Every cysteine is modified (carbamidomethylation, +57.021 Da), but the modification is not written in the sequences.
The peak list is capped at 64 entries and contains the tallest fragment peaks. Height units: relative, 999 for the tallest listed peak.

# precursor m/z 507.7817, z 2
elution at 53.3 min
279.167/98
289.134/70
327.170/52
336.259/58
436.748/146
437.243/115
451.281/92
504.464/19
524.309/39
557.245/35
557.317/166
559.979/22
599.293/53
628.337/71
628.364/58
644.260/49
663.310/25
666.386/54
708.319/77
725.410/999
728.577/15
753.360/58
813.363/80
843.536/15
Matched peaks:
- 279.167: y4²⁺
- 628.364: y5
- 436.748: y7²⁺
Leading candidate: AAFPAPWVR
Confidence: 0.99
Mods: none | Precursor error: +4.1 ppm | Matched intensity: 12% | Backbone bonds with an ion: 3 of 8 | Protein's organism: Chlamydomonas reinhardtii | Order taken from the database: F3-P4, P6-R9

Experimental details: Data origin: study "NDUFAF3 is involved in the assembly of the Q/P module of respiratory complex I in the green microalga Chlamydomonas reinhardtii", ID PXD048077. Biological source: Chlamydomonas reinhardtii. Protein digestion was performed with trypsin. The instrument in this experiment was Q Exactive.